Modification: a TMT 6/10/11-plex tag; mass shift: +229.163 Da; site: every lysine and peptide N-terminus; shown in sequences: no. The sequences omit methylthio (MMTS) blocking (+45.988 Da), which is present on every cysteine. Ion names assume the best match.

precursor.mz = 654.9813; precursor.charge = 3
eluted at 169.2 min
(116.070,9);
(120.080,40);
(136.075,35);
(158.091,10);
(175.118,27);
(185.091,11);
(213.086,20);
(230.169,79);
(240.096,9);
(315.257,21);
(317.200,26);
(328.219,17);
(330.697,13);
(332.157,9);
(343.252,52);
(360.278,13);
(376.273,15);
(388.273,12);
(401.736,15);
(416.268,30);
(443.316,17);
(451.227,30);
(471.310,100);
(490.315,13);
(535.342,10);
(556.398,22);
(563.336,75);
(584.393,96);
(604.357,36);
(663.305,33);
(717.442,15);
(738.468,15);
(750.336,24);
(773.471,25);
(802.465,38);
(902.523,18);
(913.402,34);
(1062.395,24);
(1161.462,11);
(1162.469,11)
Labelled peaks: 120.080 [immonium F], 136.075 [immonium Y], 158.091 [y1-NH3], 175.118 [y1], 185.091 [int(SP)], 213.086 [int(PD)], 230.169 [whole tag], 315.257 [a1], 332.157 [y5++], 343.252 [b1], 443.316 [a2], 451.227 [y3], 471.310 [b2], 556.398 [a3], 584.393 [b3], 663.305 [y5], 738.468 [b5-CH4SO], 750.336 [y6], 802.465 [b5], 913.402 [y7], 1062.395 [y8], 1161.462 [y9], 1162.469 [y9 isotope]
Putative peptide: LQLAM(+15.99)VCYSPDFER
How sure: 0.99
Alternatives: none close
Molecular formula: C83[13C]4H136N19[15N]O25S3; Calculated mass: 1961.9252 Da; Bond coverage: 10 of 13; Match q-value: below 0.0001; Observed mass: 1961.922 Da; Order not fixed by the main ion series: A4-M5, P10-D11, F12-E13

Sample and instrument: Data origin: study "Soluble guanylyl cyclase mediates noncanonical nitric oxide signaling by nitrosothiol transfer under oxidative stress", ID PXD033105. Species listed for the study: Mus musculus and Rattus norvegicus. Enzyme used for proteolysis: trypsin. The peptides were measured on Q Exactive HF.